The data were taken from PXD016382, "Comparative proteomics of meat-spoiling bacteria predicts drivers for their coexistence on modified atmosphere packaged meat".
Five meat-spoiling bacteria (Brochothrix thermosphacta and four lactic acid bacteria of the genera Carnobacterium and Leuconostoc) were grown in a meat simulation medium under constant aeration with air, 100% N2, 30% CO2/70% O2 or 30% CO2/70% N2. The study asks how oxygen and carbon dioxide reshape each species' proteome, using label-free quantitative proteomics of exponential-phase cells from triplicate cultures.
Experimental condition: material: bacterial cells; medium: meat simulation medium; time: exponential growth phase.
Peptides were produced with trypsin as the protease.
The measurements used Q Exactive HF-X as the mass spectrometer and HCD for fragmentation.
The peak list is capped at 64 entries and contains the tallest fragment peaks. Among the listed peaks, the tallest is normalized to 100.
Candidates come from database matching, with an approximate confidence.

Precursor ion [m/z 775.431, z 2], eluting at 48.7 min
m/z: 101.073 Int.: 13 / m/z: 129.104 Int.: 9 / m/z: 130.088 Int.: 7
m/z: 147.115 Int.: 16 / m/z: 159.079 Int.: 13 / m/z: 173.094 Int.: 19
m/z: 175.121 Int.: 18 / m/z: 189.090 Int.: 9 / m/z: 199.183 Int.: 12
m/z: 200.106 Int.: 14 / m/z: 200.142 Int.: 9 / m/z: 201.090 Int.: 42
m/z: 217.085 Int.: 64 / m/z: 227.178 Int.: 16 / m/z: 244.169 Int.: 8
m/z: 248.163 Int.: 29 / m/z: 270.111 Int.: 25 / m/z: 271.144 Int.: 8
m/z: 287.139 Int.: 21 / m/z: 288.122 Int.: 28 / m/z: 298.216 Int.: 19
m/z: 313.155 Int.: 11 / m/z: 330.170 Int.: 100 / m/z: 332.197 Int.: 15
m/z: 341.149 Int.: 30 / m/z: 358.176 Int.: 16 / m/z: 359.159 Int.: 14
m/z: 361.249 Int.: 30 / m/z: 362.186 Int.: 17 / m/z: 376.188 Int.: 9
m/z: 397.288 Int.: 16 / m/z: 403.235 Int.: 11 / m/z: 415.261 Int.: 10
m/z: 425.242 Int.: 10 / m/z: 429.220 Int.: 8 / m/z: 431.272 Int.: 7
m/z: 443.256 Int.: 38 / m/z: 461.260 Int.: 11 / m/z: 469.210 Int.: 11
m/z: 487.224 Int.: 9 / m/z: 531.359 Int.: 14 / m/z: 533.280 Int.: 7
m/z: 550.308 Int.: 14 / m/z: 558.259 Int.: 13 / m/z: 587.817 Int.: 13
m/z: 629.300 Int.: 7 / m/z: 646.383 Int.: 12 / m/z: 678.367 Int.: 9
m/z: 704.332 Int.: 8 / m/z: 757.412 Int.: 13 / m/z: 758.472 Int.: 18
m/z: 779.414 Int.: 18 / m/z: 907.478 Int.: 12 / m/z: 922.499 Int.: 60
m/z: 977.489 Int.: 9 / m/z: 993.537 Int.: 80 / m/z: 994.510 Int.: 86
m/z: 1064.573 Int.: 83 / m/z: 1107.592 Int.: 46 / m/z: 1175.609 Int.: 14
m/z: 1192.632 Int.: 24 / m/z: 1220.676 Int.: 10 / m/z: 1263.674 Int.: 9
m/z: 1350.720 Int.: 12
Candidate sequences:
* SELLLSQTQFANAK, 0.90
Modifications: none
Molecular formula: C68H112N18O23
Explained intensity: 40%
Backbone bonds with an ion: 11 of 13
Source protein: Chromosome partition protein Smc (smc, A0A9Q3SZ95)
Protein's organism: Leuconostoc gasicomitatum
Residues the ladder does not order: S1-E2, N12-A13
Ions assigned: 101.073 is imm. Q, 129.104 is y1-H2O, 130.088 is y1-NH3, 147.115 is y1, 189.090 is a2, 200.142 is y2-H2O, 217.085 is b2, 330.170 is b3, 332.197 is y3, 358.176 is internal-QTQ, 403.235 is y4, 415.261 is a4, 425.242 is b4-H2O, 443.256 is b4, 533.280 is y5-NH3, 550.308 is y5, 678.367 is y6, 779.414 is y7, 907.478 is y8, 977.489 is y9-NH3, 994.510 is y9, 1107.592 is y10, 1220.676 is y11
Probably co-isolated: AESAQAAFEDAVITK, 2+, precursor 775.89. Ions: 201.090 is b2, 248.163 is y2, 288.122 is b3, 359.159 is b4, 361.249 is y3, 487.224 is b5, 531.359 is y5, 558.259 is b6, 629.300 is b7, 646.383 is y6, 922.499 is y8, 993.537 is y9, 1064.573 is y10, 1192.632 is y11, 1263.674 is y12